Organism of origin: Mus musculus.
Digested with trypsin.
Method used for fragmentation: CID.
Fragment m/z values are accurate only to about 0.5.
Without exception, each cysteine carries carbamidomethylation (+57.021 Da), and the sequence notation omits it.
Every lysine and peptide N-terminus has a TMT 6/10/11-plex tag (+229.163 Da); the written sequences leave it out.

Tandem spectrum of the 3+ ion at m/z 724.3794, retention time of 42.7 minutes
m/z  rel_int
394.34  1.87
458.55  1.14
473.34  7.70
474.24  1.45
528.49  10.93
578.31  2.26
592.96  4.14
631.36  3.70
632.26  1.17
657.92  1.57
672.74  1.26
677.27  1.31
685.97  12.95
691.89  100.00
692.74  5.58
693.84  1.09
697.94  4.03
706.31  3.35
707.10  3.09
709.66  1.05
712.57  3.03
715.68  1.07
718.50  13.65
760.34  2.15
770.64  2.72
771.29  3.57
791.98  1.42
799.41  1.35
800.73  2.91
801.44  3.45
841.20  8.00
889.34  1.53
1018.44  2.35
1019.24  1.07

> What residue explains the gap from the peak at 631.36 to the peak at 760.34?
The distance between the peaks is 128.98, which fits the residue mass of glutamate (E), 129.04.

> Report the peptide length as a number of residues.
Number of residues: 14.

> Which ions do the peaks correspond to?
473.34,y2 +PK
631.36,y4 +GT
760.34,y5 +E
1018.44,y7 +EE
706.31,b9^2
771.29,b10^2 +E
528.49,b7-H3PO4^2
592.96,b8-H3PO4^2
800.73,b12-H3PO4^2
841.20,b12-H2O^2 or b12-NH3^2
691.89,precursor-H3PO4^3
718.50,precursor-H2O^3
474.24,y2 iso1
632.26,y4 iso1
1019.24,y7 iso1

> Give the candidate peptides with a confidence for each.
KAEGAGT[+79.9663]EEEGTPK
Confidence: 0.99

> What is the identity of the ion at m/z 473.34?
m/z: 473.34 | Ion: y2 | Description: the last 2 residues (PK), charge 1+

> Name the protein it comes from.
Brain acid soluble protein 1 (Basp1, Q91XV3), residues 25 to 38.

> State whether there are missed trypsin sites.
Cleavage was missed after K1, for a total of 1.

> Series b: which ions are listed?
b9 and b10.